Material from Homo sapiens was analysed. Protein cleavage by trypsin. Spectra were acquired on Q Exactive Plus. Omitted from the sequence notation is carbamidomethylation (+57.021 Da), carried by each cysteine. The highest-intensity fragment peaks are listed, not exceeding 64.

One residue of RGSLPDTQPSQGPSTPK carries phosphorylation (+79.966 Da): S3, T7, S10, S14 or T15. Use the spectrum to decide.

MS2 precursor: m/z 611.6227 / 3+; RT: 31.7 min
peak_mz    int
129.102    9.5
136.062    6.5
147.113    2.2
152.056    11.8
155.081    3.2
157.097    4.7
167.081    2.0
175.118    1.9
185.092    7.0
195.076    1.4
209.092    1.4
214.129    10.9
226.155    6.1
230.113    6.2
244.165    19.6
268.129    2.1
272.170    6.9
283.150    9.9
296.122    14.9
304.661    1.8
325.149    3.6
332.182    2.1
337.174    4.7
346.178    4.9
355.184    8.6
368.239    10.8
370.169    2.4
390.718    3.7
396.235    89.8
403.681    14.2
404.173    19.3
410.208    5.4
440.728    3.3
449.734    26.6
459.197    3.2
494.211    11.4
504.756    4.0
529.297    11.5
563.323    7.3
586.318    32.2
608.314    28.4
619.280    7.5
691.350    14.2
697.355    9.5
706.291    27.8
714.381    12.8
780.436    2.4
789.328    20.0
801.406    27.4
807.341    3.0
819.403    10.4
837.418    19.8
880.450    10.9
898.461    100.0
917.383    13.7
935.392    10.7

The assignment to S3 agrees with b4 at 494.211 and b6 at 706.291, while the assignment to T7 does not. b6 at 706.291, y8 at 801.406 and y9 at 898.461: consistent with S3, not with S10. Evidence: y6 at 586.318, b6 at 706.291 and y9 at 898.461. Fits S3. Does not fit S14. The modification is placed on S3, which gives RGS(+79.97)LPDTQPSQGPSTPK.

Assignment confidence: confident
Marked peaks: {"y1": 147.113, "y2": 244.165, "y5": 529.297, "y6": 586.318, "y7": 714.381, "y8": 801.406, "y9": 898.461, "y9^2+": 449.734, "b2": 214.129, "b4": 494.211, "b6": 706.291, "b7": 807.341, "b7^2+": 404.173, "b8": 935.392, "y1-H2O": 129.102, "y2-H2O": 226.155, "y7-NH3": 697.355, "y9-H2O": 880.450, "y9-H2O^2+": 440.728, "y10-H2O^2+": 504.756, "b3-H3PO4": 283.150, "b4-H3PO4": 396.235, "b6-H3PO4": 608.314, "b6-H3PO4^2+": 304.661, "b7-H2O": 789.328, "b7-H3PO4^2+": 355.184, "b8-H3PO4": 837.418, "b8-H2O": 917.383, "b8-H2O^2+": 459.197, "internal GP": 155.081, "internal PS-CO": 157.097, "internal PS-H2O": 167.081, "internal PS": 185.092, "internal TQ": 230.113, "internal PSQG": 370.169}